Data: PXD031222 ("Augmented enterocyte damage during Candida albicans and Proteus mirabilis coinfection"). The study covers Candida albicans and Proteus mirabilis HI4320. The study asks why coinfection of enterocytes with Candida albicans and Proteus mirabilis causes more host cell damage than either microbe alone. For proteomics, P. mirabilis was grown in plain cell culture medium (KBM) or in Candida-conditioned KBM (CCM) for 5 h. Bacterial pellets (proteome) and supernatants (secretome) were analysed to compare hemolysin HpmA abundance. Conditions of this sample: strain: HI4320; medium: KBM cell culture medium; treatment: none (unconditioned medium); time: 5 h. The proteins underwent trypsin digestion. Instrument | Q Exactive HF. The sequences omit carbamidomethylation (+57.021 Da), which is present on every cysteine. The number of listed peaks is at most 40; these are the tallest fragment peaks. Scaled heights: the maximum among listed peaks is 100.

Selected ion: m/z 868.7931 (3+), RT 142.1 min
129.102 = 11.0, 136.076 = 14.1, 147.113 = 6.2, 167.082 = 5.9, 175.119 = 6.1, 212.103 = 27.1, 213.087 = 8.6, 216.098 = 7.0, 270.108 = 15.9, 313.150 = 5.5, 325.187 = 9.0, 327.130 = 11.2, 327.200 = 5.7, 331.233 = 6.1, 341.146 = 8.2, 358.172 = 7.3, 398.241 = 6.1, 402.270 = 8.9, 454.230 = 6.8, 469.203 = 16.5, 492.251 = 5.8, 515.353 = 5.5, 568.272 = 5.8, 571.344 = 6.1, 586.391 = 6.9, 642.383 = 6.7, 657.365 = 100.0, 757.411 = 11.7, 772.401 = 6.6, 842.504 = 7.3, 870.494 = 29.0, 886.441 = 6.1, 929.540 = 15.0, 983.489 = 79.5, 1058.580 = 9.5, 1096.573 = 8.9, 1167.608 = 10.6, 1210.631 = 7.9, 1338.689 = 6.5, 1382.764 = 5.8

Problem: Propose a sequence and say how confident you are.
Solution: {"KITDLADLPDGAQVAIPNDPTNLGR": "near certain"}

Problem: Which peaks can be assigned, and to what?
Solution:
175.12	y1
212.10	int PN
213.09	int PD
216.10	int TN
270.11	int PDG
313.15	int PTN
325.19	int IPN
327.13	int PND
341.15	int PDGA
469.20	int PDGAQ
492.25	y9++
568.27	int PDGAQV
571.34	b5
642.38	b6
657.37	y6
757.41	b7
772.40	y7
870.49	b8
886.44	y8
983.49	y9
1096.57	y10
1167.61	y11
1210.63	b12
1338.69	b13
Likely also present: GMNTAVGDEGGYAPNLESNAAALAAIK, 3+, precursor 869.09. Ions: y1 147.11, y3 331.23, y4 402.27, y5 515.35, y6 586.39, y9 842.50, y10 929.54, y11 1058.58, y14 1382.76